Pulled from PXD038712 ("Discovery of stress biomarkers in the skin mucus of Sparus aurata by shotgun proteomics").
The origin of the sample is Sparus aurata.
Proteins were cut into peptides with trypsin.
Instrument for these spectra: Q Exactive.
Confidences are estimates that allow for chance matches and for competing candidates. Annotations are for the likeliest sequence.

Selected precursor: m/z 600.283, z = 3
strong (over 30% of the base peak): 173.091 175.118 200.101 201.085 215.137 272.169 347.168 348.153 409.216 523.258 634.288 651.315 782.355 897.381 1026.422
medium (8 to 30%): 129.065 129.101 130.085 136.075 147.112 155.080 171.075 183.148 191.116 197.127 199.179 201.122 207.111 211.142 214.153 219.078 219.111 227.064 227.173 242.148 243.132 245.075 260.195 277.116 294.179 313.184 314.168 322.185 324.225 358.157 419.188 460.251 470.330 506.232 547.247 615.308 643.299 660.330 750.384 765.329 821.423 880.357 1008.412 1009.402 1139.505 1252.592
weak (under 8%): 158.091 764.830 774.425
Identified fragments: 175.118 y1 +R, 322.185 y2 +F, 409.216 y3 +S, 523.258 y4 +N, 651.315 y5 +Q, 782.355 y6 +M, 897.381 y7 +D, 1026.422 y8 +E, 1139.505 y9 +L, 1252.592 y10 +L, 201.085 b2 +AE, 348.153 b3 +F, 419.188 b4 +A, 547.247 b5 +Q, 660.330 b6 +L, 158.091 y1-NH3, 506.232 y4-NH3, 634.288 y5-NH3, 765.329 y6-NH3, 880.357 y7-NH3, 1008.412 y8-H2O, 1009.402 y8-NH3, 643.299 b6-NH3, 173.091 a2, 191.116 int FA-CO, 199.179 int LL-CO, 200.101 int AQ, 214.153 int QL-CO, 215.137 int LE-CO, 219.111 int FA, 227.064 int ED-H2O, 227.173 int LL, 242.148 int QL, 243.132 int LE, 245.075 int ED, 277.116 int EF, 313.184 int AQL, 347.168 int FAQ, 358.157 int LED, 460.251 int FAQL
Proposed sequence: AEFAQLLEDMQNSFR
Probability correct: 99%
Elemental formula: C78H119N21O26S; Theoretical neutral mass: 1797.8356 Da; Matched intensity: 77%; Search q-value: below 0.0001; Taxon: Sparus aurata; Stretches of unproven order: A1-E2